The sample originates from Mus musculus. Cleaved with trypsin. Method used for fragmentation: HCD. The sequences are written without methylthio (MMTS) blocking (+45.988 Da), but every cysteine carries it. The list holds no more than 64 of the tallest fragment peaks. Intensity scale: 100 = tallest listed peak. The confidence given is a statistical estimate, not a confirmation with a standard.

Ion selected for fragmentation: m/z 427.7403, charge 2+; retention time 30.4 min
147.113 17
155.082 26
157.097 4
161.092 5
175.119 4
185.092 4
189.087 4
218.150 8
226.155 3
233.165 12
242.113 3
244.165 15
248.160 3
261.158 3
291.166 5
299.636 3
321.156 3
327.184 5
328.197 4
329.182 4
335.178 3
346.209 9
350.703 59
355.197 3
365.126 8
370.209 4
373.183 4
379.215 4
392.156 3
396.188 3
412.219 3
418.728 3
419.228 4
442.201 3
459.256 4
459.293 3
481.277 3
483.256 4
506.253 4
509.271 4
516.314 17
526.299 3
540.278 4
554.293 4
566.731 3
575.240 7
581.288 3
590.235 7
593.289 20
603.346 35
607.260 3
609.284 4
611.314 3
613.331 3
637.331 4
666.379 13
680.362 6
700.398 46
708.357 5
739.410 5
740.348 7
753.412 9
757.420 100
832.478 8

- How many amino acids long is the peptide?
  Peptide length = 9 residues.

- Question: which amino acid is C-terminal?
  K (lysine).

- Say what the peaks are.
  147.113 (y1), 155.082 (b2), 157.097 (internal PS-CO), 185.092 (internal PS), 218.150 (y2), 242.113 (internal GPS), 321.156 (b4-H2O), 328.197 (y3-H2O), 329.182 (y3-NH3), 346.209 (y3), 350.703 (y7++), 355.197 (internal PSGL), 370.209 (y8-H2O++), 379.215 (y8++), 396.188 (b5), 419.228 (precursor-NH3++), 459.293 (y4), 481.277 (a6), 483.256 (internal PSGLQ), 509.271 (b6), 516.314 (y5), 554.293 (internal PSGLQA), 603.346 (y6), 637.331 (b7), 700.398 (y7), 739.410 (y8-H2O), 757.420 (y8)

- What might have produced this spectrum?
  PGPSGLQAK
Chance of being right: 99%

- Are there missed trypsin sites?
  Zero.

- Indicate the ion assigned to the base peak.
  The ion observed at m/z 757.420 is y8. It represents the last 8 residues (GPSGLQAK), charge 1+.

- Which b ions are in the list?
  b2, b5, b6 and b7.

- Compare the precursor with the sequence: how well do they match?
  Compared with the calculated m/z (427.7402), the error amounts to +0.3 ppm.